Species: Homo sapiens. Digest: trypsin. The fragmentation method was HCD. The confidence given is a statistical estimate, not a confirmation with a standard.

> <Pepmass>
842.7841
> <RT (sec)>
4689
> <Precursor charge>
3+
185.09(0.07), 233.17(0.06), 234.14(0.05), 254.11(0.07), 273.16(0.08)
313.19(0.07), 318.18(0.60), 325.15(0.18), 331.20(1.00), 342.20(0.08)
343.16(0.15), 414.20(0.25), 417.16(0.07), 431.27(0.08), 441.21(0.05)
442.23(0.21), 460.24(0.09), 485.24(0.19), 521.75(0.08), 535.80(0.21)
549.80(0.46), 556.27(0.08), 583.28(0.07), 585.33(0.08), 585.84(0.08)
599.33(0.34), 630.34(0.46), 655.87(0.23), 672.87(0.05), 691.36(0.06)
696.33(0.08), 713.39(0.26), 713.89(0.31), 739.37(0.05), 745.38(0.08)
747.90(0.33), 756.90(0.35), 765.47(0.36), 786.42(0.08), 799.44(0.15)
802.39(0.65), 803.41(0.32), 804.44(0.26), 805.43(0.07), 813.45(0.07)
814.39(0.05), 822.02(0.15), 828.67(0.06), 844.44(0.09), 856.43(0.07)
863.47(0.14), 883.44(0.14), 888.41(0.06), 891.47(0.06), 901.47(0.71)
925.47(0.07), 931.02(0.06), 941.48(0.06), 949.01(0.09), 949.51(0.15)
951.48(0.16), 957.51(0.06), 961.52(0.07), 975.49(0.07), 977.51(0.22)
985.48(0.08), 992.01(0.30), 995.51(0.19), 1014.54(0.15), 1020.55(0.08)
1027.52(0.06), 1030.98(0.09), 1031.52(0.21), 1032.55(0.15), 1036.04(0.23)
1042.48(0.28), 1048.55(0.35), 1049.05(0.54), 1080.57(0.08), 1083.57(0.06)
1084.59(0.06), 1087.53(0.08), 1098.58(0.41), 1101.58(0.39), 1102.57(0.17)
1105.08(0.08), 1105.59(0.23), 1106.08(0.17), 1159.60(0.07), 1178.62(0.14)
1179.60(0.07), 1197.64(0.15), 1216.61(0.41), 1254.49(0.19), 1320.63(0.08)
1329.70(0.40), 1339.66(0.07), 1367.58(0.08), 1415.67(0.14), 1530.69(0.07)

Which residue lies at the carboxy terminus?
Residue: lysine (K).

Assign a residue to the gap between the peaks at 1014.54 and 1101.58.
It works out to 87.04, which fits serine (S) (residue mass 87.03).

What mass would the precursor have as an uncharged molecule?
2525.330 Da; that is (m/z − 1.00728) times 3.

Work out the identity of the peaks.
PS internal at 185.09 | y2 at 234.14 | y3-H2O at 313.19 | b3 at 318.18 | y3 at 331.20 | GDGI internal at 343.16 | b4 at 431.27 | y4-H2O at 442.23 | y4 at 460.24 | b9 2+ at 549.80 | b10 2+ at 599.33 | y6 at 630.34 | b11 2+ at 655.87 | b12 2+ at 713.39 | b12 2+ 13C at 713.89 | y7 at 745.38 | b13-H2O 2+ at 747.90 | b13 2+ at 756.90 | y8 at 802.39 | b14-H2O 2+ at 804.44 | b7 at 805.43 | b14 2+ at 813.45 | y9-H2O at 883.44 | b16 2+ at 891.47 | y9 at 901.47 | y17 2+ at 941.48 | b17 2+ at 949.01 | b17 2+ 13C at 949.51 | b8 at 961.52 | b18 2+ at 977.51 | y18 2+ at 992.01 | y10 at 1014.54 | y19 2+ at 1048.55 | y19 2+ 13C at 1049.05 | b9-H2O at 1080.57 | y11-H2O at 1083.57 | b9 at 1098.58 | y11 at 1101.58 | y20 2+ at 1105.08 | y21 2+ at 1178.62 | b10 at 1197.64 | y12 at 1216.61 | y13 at 1329.70

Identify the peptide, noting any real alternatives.
GLFILTC(cam)RHVIDSIVGDGIEPSK
Estimated confidence: confident

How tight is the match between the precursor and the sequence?
Calculated m/z 842.7843 implies an error of -0.3 ppm.

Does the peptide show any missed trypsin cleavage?
1 (after R8).

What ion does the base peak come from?
The annotation at m/z 331.20 is y3, which stands for the last 3 residues (PSK), charge 1+.

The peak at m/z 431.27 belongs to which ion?
m/z 431.27 is labelled b4, which refers to the first 4 residues (GLFI), charge 1+.